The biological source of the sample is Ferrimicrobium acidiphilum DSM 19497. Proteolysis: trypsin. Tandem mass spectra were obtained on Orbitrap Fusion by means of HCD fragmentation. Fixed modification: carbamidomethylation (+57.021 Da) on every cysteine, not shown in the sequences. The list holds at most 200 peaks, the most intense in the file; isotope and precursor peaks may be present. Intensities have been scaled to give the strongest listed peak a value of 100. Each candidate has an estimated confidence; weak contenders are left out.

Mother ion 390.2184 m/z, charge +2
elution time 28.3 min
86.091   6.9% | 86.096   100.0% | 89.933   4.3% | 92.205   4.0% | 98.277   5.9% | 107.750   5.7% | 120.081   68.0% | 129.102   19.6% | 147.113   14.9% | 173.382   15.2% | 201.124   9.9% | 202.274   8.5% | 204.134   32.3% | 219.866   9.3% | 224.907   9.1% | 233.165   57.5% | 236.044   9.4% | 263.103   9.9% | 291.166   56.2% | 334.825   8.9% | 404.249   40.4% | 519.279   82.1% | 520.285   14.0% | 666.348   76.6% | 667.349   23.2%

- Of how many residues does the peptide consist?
  The peptide is 7 residues long.

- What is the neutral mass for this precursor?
  The neutral mass is 778.422 Da, from (m/z − 1.00728) × 2.

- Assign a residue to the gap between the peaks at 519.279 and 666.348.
  Gap: 147.069 | Match: phenylalanine (F) | Residue mass: 147.068

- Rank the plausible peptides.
  #1 LFDLSGK (0.99)

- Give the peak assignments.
  86.096 [Imm-L/I], 120.081 [Imm-F], 129.102 [y1-H2O+], 147.113 [y1+], 201.124 [internal-LS], 204.134 [y2+], 233.165 [a2+], 263.103 [internal-FD], 291.166 [y3+], 404.249 [y4+], 519.279 [y5+], 520.285 [y5+ iso1], 666.348 [y6+], 667.349 [y6+ iso1]